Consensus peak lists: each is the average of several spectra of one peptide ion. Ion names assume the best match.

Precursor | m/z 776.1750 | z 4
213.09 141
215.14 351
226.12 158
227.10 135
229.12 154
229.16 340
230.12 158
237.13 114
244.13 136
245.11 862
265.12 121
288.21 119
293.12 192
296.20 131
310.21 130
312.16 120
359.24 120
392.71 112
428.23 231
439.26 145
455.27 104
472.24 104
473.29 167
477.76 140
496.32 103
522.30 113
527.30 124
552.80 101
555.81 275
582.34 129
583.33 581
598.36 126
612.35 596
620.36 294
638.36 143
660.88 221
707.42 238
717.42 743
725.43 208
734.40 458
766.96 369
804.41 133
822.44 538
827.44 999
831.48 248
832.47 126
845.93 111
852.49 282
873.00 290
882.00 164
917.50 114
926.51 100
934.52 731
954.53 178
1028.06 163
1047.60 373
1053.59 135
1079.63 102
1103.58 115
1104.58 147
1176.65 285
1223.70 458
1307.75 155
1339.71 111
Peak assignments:
y2 +LR: 288.21
y3 +A: 359.24
y5 +FN: 620.36
y6 +N: 734.40
y8 +LS: 934.52
y9 +L: 1047.60
y10 +E: 1176.65
y11 +Y: 1339.71
b7++: 392.71
b8++ +A: 428.23
b9++ +V: 477.76
b10 +V: 1053.59
b10++: 527.30
b11++ +G: 555.81
b12 +L: 1223.70
b12++: 612.35
b13++ +P: 660.88
b14++ +L: 717.42
b15++ +V: 766.96
b16++ +E: 831.48
b17++ +T: 882.00
b19++ +YE: 1028.06
y4-H2O: 455.27
y7-NH3: 804.41
y8-NH3: 917.50
b17-H2O++: 873.00
VE internal: 229.12
TY-CO internal: 237.13
TY internal: 265.12
YE internal: 293.12
PLV internal: 310.21
PLVE internal: 439.26
Proposed peptide: KINGSFHAVVGLPLVETYELLSNFNALR (99%)
Mods: none | Chemical formula: C143H225N37O40 | Theoretical neutral mass: 3100.6710 Da | Matched intensity: 52%

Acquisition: This sample is of Escherichia coli origin. MS/MS fragmentation: HCD.